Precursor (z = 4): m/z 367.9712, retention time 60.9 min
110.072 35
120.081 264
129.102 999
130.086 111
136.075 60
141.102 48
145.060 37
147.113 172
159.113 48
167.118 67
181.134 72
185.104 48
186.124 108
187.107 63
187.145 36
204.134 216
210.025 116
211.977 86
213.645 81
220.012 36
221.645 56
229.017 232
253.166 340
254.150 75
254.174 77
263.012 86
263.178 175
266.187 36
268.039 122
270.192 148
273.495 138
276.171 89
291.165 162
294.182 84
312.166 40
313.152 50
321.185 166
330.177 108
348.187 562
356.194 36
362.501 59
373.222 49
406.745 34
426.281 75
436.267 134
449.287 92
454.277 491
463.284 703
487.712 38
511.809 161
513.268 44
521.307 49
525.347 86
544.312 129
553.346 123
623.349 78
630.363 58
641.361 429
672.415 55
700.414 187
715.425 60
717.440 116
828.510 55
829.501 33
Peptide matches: {"IRPSVFKPPVGSGK": "99%"}
Modified residues: none
Formula: C68H113N19O17
Bond coverage: 11 of 13
Protein match: NEDD4-binding protein 3 (N4bp3, Q8C7U1)
Protein positions: 109-122
Organism: Mus musculus
Measured neutral mass: 1467.856 Da
Fragment annotation: 147.113 -> y1; 204.134 -> y2; 291.165 -> y3; 348.187 -> y4; 544.312 -> y6; 641.361 -> y7; 321.185 -> y7^2; 270.192 -> b2; 454.277 -> b4; 553.346 -> b5; 700.414 -> b6; 828.510 -> b7; 463.284 -> b8^2; 511.809 -> b9^2; 129.102 -> y1-H2O; 130.086 -> y1-NH3; 186.124 -> y2-H2O; 187.107 -> y2-NH3; 330.177 -> y4-H2O; 623.349 -> y7-H2O; 253.166 -> b2-NH3; 436.267 -> b4-H2O; 426.281 -> a4; 525.347 -> a5; 672.415 -> a6; 145.060 -> internal-GS; 254.150 -> internal-PVG; 276.171 -> internal-FK; 294.182 -> internal-PPV; 373.222 -> internal-FKP; 120.081 -> imm F

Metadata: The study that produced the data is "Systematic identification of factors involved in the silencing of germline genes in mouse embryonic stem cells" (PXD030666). organism=Mus musculus. Recorded for this sample: material: embryonic stem cells; genotype: Usp7 knockout; treatment: anti-USP7 immunoprecipitation; extract: USP7 immunoprecipitate. The sample was digested using trypsin. Instrument of acquisition: Q Exactive Plus.